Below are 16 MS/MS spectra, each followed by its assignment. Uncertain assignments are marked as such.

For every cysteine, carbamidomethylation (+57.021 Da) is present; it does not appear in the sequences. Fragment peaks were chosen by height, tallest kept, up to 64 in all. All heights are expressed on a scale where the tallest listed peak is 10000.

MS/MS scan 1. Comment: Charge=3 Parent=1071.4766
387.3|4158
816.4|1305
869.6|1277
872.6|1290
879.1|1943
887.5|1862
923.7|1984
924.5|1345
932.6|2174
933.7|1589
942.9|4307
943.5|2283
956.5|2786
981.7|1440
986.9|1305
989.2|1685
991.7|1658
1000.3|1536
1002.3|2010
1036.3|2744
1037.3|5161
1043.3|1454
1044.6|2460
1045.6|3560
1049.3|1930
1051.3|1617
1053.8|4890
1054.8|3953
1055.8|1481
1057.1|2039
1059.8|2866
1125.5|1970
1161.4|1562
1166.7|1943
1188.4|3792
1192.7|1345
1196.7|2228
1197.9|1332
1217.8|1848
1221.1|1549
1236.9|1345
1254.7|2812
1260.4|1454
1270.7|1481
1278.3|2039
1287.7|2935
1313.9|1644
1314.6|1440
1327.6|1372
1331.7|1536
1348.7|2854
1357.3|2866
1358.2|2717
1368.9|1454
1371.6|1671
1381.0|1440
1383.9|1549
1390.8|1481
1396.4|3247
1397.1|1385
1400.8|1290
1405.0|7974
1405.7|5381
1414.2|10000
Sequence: ECLEELLNSPDAEAGGMAAMYGTSQSIPDR (prob. 0.60)
Peak labels:
mz,ion
387.3,y3
887.5,b7
943.5,y9-NH3
1045.6,b20++
1254.7,y11
1313.9,b25++
1357.3,b26++
1371.6,b12
1405.7,y27++

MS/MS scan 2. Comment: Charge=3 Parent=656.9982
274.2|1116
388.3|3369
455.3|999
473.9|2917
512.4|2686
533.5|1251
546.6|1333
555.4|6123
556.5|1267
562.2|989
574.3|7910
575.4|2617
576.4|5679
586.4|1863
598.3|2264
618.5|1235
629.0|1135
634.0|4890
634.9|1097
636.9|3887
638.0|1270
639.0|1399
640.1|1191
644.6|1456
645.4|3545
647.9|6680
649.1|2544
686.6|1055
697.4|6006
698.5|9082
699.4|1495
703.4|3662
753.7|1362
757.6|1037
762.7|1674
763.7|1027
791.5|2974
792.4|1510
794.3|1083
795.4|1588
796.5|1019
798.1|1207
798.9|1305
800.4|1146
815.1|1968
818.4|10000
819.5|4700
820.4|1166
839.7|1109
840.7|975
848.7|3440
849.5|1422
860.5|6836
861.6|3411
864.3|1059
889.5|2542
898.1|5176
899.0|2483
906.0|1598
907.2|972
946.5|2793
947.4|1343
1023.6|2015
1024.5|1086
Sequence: KIVQEVYYQDEWNVR (prob. 0.99)
PTMs: none
Elemental formula: C90H133N23O27
Precursor mass error: -0.7 ppm
Intensity explained: 67%
Peak labels:
mz,ion
274.2,y2
388.3,y3
473.9,y7++
512.4,b8++
555.4,y8++
574.3,y4
575.4,y4 isotope
576.4,b9++
598.3,b5
634.0,b10++
636.9,y9++
686.6,y10++
697.4,b6
698.5,b11++
703.4,y5
791.5,b12++
800.4,y6-H2O
815.1,y12++
818.4,y6
819.5,y6 isotope
848.7,b13++
860.5,b7
861.6,b7 isotope
864.3,y13++
898.1,b14++
946.5,y7
947.4,y7 isotope
1023.6,b8
1024.5,b8 isotope

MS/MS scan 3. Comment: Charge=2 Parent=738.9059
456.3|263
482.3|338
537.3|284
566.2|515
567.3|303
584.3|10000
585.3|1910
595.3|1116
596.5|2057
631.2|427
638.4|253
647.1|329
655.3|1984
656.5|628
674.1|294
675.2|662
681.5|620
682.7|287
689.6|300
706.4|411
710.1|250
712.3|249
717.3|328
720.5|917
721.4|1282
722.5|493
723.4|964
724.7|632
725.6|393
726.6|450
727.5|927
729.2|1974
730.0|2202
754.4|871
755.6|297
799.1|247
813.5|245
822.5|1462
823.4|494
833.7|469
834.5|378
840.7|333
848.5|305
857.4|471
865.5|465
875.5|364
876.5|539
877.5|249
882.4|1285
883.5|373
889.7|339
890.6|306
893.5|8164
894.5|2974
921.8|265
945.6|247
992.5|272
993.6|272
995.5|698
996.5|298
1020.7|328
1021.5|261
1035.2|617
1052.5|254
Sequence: LGDPVLQVAPPNEK (prob. 0.99)
PTMs: none
Elemental formula: C66H109N17O21
Precursor mass error: -0.8 ppm
Intensity explained: 69%
Peak labels:
mz,ion
482.3,b5
566.2,y5-H2O
584.3,y5
585.3,y5 isotope
595.3,b6
596.5,y11++
655.3,y6
656.5,y6 isotope
706.4,b7-NH3
723.4,b7
730.0,prec-H2O++
754.4,y7
755.6,y7 isotope
822.5,b8
823.4,b8 isotope
875.5,b9-H2O
876.5,b9-NH3
877.5,b9-NH3 isotope
882.4,y8
883.5,y8 isotope
893.5,b9
894.5,b9 isotope
995.5,y9
996.5,y9 isotope

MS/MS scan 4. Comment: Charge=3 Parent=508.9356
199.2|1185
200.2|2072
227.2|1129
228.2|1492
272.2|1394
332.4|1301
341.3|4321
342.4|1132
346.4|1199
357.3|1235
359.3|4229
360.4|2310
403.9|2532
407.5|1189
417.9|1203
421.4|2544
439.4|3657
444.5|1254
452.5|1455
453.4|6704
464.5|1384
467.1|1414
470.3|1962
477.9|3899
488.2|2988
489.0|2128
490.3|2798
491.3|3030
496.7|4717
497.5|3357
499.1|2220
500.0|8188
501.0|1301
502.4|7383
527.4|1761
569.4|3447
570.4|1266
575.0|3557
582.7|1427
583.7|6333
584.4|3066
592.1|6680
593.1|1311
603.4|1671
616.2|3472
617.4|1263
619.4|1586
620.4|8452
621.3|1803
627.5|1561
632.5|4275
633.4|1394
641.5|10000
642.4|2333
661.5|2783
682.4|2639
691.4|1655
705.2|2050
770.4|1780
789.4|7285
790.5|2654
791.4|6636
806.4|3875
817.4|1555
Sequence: ANHVGIVDVNFSPR (prob. 0.90)
PTMs: none
Elemental formula: C67H105N21O20
Precursor mass error: +0.3 ppm
Intensity explained: 22%
Peak labels:
mz,ion
272.2,y2
346.4,b7++
359.3,y3
403.9,b8++
417.9,y7++
453.4,b9++
583.7,b11++
620.4,y5
621.3,y5 isotope
627.5,b12++
691.4,b7
806.4,b8

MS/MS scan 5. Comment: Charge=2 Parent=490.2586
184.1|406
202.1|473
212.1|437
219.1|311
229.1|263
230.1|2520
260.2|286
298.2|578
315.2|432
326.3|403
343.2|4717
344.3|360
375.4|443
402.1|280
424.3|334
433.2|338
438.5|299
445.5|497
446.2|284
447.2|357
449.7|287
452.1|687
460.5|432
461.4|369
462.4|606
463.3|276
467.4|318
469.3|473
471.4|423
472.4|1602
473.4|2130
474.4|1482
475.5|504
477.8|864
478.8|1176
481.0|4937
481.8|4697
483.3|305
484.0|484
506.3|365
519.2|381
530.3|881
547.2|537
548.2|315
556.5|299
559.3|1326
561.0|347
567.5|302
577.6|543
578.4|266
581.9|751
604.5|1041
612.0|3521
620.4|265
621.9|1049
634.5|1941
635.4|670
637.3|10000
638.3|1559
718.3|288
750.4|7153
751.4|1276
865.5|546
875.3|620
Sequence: NDIYDVLK (prob. 0.99)
PTMs: none
Elemental formula: C44H70N10O15
Precursor mass error: +0.4 ppm
Intensity explained: 48%
Peak labels:
mz,ion
202.1,a2
212.1,b2-H2O
230.1,b2
260.2,y2
315.2,a3
343.2,b3
481.0,prec-H2O++
506.3,b4
620.4,y5-NH3
637.3,y5
638.3,y5 isotope
750.4,y6
751.4,y6 isotope
865.5,y7

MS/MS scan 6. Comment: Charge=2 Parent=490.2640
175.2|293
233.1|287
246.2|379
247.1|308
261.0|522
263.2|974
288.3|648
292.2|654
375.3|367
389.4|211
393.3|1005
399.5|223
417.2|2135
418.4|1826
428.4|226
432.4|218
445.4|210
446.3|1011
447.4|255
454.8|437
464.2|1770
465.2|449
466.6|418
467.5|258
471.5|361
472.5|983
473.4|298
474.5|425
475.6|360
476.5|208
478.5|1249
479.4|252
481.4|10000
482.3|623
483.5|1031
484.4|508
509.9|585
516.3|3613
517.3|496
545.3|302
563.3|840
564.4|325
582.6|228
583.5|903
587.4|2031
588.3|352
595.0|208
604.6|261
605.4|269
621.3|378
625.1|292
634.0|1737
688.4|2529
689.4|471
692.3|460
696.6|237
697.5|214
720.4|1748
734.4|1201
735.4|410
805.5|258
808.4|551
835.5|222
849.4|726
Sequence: SGFTAVEIR (prob. 0.99)
PTMs: none
Elemental formula: C43H70N12O14
Precursor mass error: +0.0 ppm
Intensity explained: 57%
Peak labels:
mz,ion
175.2,y1
288.3,y2
292.2,b3
375.3,b4-H2O
393.3,b4
417.2,y3
446.3,b5-H2O
447.4,b5-H2O isotope
464.2,b5
465.2,b5 isotope
481.4,prec-H2O++
516.3,y4
517.3,y4 isotope
545.3,b6-H2O
563.3,b6
564.4,b6 isotope
587.4,y5
588.3,y5 isotope
688.4,y6
689.4,y6 isotope
692.3,b7
805.5,b8
835.5,y7

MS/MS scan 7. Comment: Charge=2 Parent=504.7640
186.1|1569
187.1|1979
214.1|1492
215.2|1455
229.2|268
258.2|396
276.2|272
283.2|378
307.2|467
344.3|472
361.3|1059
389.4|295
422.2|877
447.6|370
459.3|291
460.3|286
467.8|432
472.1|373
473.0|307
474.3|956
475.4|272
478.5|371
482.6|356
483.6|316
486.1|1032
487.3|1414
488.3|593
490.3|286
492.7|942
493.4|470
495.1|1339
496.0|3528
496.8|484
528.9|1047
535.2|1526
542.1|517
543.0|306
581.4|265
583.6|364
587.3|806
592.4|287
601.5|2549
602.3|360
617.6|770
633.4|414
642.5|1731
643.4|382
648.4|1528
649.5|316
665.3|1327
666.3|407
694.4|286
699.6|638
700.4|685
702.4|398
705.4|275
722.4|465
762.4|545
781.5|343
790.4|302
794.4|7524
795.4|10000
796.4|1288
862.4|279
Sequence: NVFILDCK (prob. 0.99)
PTMs: only the fixed ones
Elemental formula: C45H73N11O13S
Precursor mass error: +2.4 ppm
Intensity explained: 42%
Peak labels:
mz,ion
186.1,a2
214.1,b2
307.2,y2
361.3,b3
422.2,y3
474.3,b4
475.4,b4 isotope
496.0,prec-H2O++
535.2,y4
587.3,b5
648.4,y5
649.5,y5 isotope
702.4,b6
795.4,y6
796.4,y6 isotope
862.4,b7

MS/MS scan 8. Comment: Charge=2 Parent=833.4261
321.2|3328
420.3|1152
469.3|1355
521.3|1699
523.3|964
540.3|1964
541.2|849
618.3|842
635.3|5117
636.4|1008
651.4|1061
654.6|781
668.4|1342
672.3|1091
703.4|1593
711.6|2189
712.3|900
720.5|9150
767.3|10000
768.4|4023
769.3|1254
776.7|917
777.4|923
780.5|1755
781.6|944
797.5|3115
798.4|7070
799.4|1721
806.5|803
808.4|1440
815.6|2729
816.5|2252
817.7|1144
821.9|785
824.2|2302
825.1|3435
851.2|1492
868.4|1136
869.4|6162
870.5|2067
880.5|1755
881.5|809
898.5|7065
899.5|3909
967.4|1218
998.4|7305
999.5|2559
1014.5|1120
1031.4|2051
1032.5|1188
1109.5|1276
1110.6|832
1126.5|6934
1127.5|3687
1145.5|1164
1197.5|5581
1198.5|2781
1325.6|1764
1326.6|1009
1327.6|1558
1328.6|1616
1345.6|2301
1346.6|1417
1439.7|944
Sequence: ILNQAQEAYNTVSSK (prob. 0.99)
PTMs: none
Elemental formula: C71H116N20O26
Precursor mass error: +0.4 ppm
Intensity explained: 63%
Peak labels:
mz,ion
321.2,y3
420.3,y4
469.3,b4
521.3,y5
523.3,b5-NH3
540.3,b5
541.2,b5 isotope
618.3,y6-NH3
635.3,y6
636.4,y6 isotope
651.4,b6-NH3
668.4,b6
720.5,y13++
797.5,b7
798.4,y7
799.4,y7 isotope
868.4,b8
869.4,y8
870.5,y8 isotope
998.4,y9
999.5,y9 isotope
1014.5,b9-NH3
1031.4,b9
1032.5,b9 isotope
1109.5,y10-NH3
1110.6,y10-NH3 isotope
1126.5,y10
1127.5,y10 isotope
1145.5,b10
1197.5,y11
1198.5,y11 isotope
1325.6,y12
1326.6,y12 isotope
1327.6,b12-H2O
1328.6,b12-NH3
1345.6,b12
1346.6,b12 isotope
1439.7,y13

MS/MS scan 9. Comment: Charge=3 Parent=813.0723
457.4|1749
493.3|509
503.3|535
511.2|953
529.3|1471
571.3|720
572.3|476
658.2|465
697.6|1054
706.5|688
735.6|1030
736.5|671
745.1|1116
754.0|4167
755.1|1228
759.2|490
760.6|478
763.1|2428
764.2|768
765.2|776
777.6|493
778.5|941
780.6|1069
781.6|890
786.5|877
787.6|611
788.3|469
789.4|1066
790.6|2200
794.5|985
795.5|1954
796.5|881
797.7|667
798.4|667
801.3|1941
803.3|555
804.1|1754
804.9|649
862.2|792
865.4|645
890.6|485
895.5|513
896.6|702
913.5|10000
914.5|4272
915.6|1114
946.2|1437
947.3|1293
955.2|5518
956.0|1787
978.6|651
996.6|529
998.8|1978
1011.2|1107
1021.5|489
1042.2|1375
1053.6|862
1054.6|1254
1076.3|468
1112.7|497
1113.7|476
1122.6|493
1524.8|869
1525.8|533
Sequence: GSPLSSPPGGASNSQSLPTGPVMSPK (prob. 0.90)
PTMs: none
Elemental formula: C103H169N29O37S
Precursor mass error: -0.2 ppm
Intensity explained: 53%
Peak labels:
mz,ion
457.4,y9++
511.2,b6-H2O
529.3,b6
697.6,b16-H2O++ or y7-H2O
754.0,b17-H2O++
763.1,b17++
780.6,b9
798.4,y8-H2O
801.3,y16++
862.2,b19++
895.5,y9-H2O
913.5,y9
914.5,y9 isotope
946.2,y20-H2O++
955.2,y20++
998.8,y21++
1042.2,y22++
1524.8,b17
1525.8,b17 isotope

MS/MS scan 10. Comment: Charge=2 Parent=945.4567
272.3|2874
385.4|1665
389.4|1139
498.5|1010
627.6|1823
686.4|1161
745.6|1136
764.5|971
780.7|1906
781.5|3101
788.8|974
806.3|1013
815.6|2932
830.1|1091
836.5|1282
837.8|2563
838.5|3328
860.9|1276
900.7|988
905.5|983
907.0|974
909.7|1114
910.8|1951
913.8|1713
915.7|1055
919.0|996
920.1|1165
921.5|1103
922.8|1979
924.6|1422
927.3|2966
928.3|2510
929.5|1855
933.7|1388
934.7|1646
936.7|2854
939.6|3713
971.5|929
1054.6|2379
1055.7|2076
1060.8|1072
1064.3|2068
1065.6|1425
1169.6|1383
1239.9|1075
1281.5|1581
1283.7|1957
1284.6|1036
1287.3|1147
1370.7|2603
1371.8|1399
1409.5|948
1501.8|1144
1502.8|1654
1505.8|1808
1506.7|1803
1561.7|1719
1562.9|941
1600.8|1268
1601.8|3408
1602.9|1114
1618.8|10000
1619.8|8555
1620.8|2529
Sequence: FLQMSNDDPSQELIPR (prob. 0.99)
PTMs: none
Elemental formula: C81H128N22O28S
Precursor mass error: -0.0 ppm
Intensity explained: 48%
Peak labels:
mz,ion
272.3,y2
385.4,y3
389.4,b3
498.5,y4
627.6,y5
815.6,y14++
836.5,b7
936.7,prec-H2O++
939.6,y8
1054.6,y9
1169.6,y10
1283.7,y11
1284.6,y11 isotope
1370.7,y12
1371.8,y12 isotope
1501.8,y13
1505.8,b13
1506.7,b13 isotope
1600.8,b14-H2O
1601.8,b14-NH3
1602.9,b14-NH3 isotope
1618.8,b14
1619.8,b14 isotope

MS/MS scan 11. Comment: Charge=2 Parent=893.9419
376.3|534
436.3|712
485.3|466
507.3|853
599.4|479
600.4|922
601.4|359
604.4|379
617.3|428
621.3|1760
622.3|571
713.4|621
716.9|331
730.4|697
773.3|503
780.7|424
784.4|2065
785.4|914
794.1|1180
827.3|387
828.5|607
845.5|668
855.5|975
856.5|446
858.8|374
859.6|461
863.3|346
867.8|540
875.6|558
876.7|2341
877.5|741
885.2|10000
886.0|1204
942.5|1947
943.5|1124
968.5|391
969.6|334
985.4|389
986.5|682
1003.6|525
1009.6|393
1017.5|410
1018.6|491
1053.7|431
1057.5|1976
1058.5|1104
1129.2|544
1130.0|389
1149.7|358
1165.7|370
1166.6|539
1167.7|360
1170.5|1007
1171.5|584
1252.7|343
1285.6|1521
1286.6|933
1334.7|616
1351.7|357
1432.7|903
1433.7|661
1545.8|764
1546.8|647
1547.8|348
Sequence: QILFDLDSAYNAFNR (prob. 0.99)
PTMs: none
Elemental formula: C81H119N21O25
Precursor mass error: +0.4 ppm
Intensity explained: 74%
Peak labels:
mz,ion
436.3,y3
485.3,b4-NH3
507.3,y4
599.4,b5-H2O
600.4,b5-NH3
601.4,b5-NH3 isotope
617.3,b5
621.3,y5
622.3,y5 isotope
713.4,b6-NH3
716.9,y12++
730.4,b6
784.4,y6
785.4,y6 isotope
828.5,b7-NH3
845.5,b7
855.5,y7
856.5,y7 isotope
885.2,prec-H2O++
942.5,y8
943.5,y8 isotope
986.5,b9-NH3
1003.6,b9
1057.5,y9
1058.5,y9 isotope
1149.7,b10-NH3
1166.6,b10
1167.7,b10 isotope
1170.5,y10
1171.5,y10 isotope
1252.7,a11
1285.6,y11
1286.6,y11 isotope
1334.7,b12-NH3
1351.7,b12
1432.7,y12
1433.7,y12 isotope
1545.8,y13
1546.8,y13 isotope

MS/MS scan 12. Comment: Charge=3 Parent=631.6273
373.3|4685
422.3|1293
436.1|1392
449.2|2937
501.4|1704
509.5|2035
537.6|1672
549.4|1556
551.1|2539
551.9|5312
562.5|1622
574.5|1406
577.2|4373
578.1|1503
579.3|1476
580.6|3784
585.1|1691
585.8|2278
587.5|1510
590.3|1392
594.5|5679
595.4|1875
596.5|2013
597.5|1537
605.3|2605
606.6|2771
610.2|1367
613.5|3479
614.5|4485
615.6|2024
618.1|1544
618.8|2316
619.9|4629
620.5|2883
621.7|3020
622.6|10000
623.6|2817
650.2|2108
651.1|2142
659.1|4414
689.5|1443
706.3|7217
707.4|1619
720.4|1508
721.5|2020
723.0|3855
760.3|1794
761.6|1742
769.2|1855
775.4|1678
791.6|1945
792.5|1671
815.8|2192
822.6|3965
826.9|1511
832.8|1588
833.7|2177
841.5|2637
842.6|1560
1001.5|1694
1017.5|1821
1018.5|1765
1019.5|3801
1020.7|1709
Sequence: KGWAFNSPEGIEQCNR (prob. 0.99)
PTMs: only the fixed ones
Elemental formula: C81H121N25O26S
Precursor mass error: -1.8 ppm
Intensity explained: 27%
Peak labels:
mz,ion
449.2,y3
509.5,b9++
551.9,y9++
577.2,y4
578.1,y4 isotope
590.3,b5
594.5,b11++
659.1,b12++
706.3,y5
707.4,y5 isotope
723.0,b13++
761.6,y13++
1017.5,b9

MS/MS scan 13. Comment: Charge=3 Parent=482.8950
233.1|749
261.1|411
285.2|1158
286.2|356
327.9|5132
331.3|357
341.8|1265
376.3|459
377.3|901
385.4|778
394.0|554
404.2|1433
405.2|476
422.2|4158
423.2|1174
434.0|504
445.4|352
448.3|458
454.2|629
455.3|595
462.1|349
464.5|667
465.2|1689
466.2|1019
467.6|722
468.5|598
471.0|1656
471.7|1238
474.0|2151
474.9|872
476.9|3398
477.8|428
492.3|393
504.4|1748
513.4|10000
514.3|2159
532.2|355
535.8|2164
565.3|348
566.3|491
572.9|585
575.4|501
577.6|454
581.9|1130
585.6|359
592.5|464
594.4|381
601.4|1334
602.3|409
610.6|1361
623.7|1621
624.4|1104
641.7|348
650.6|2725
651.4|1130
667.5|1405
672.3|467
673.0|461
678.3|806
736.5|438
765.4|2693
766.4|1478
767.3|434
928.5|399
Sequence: FHHPYSWDMVK (prob. 0.90)
PTMs: none
Elemental formula: C69H91N17O16S
Precursor mass error: +5.6 ppm
Intensity explained: 52%
Peak labels:
mz,ion
285.2,b2
341.8,b5++
377.3,y3
385.4,b6++
404.2,b3-H2O
405.2,b3-H2O isotope
422.2,b3
423.2,b3 isotope
476.9,prec-H2O+++
492.3,y4
504.4,y8-H2O++
513.4,y8++
535.8,b8++
581.9,y9++
601.4,b9++
650.6,y10++
678.3,y5
765.4,y6
766.4,y6 isotope
928.5,y7

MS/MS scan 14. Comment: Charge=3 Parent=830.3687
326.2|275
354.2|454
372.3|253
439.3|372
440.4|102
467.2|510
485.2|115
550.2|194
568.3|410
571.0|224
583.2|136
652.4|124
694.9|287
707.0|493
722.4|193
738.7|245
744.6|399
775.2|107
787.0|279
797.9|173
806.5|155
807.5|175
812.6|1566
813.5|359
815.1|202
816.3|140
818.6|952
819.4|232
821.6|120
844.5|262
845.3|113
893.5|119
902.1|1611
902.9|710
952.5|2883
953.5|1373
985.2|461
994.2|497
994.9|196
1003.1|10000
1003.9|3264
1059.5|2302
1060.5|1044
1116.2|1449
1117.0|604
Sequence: EEIITTDDEDTSNNNSVSGSHPK (prob. 0.90)
PTMs: none
Elemental formula: C99H157N29O46
Precursor mass error: +0.2 ppm
Intensity explained: 58%
Peak labels:
mz,ion
354.2,b3-H2O
372.3,b3
467.2,b4-H2O
568.3,b5-H2O
571.0,y11++
744.6,y21+++
787.0,y15++
844.5,y16++
902.1,y17++
952.5,y18++
1003.1,y19++
1059.5,y20++
1116.2,y21++

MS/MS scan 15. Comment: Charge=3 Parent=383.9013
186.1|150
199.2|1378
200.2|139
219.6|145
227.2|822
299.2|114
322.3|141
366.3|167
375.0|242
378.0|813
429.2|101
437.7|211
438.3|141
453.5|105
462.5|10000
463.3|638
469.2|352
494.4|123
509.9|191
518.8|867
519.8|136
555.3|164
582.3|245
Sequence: LISGLLDYKK (prob. 0.90)
PTMs: none
Elemental formula: C54H92N12O15
Precursor mass error: +1.4 ppm
Intensity explained: 80%
Peak labels:
mz,ion
199.2,a2
227.2,b2
378.0,prec-H2O+++
462.5,y8++
518.8,y9++

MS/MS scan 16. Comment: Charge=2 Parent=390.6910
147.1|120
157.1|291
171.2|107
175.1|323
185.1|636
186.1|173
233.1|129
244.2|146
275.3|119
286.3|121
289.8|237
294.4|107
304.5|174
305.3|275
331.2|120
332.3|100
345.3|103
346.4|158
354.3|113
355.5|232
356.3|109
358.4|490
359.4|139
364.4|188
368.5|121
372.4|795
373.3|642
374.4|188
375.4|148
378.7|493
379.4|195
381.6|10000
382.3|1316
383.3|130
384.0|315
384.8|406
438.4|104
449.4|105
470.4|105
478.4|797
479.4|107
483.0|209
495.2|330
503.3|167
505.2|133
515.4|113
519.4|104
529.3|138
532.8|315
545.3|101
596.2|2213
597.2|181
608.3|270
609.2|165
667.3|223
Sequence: IATGMCK (prob. 0.95)
PTMs: only the fixed ones
Elemental formula: C31H57N9O10S2
Precursor mass error: +0.6 ppm
Intensity explained: 55%
Peak labels:
mz,ion
157.1,a2
185.1,b2
381.6,prec-H2O++
495.2,y4
596.2,y5
597.2,y5 isotope
667.3,y6

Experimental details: The sample under study is from Magallana gigas. The peptides result from digestion with trypsin. Fragment tolerance: 0.5 m/z.